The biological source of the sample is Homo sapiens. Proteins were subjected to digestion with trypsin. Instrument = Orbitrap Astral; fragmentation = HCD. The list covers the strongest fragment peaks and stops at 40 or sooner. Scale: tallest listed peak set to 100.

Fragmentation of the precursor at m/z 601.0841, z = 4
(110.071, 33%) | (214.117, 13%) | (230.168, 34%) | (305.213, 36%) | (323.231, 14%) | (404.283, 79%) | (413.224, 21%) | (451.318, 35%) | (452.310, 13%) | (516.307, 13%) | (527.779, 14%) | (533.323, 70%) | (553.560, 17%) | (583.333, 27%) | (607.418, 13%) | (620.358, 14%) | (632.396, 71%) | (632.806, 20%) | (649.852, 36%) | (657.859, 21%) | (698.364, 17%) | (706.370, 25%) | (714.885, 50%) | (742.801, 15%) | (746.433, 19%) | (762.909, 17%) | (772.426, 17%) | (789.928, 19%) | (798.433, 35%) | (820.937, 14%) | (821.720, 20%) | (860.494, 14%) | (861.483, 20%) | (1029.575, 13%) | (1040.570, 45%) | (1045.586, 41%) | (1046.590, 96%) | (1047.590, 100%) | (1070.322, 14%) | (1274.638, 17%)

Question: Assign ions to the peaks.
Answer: imm H = 110.071 | intact tag = 305.213 | b_1+ = 404.283 | y_1+ = 451.318 | b_2+ = 533.323 | y_2+ = 607.418 | b_3+ = 632.396 | y_8++ = 657.859 | y_9-NH3++ = 706.370 | y_9++ = 714.885 | b_4+ = 746.433 | y_10-NH3++ = 762.909

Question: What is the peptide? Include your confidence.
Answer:
* [+304.2071]-VEVNNLNNLNNHDRK[+304.2071] (prob. 99%)

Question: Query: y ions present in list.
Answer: y1, y2, y8 and y9.

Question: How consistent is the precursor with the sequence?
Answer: Using the theoretical m/z of 601.0853, one obtains an error of -1.9 ppm.

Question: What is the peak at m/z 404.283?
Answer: m/z 404.283, ion b_1+, the first residue (V), charge 1+.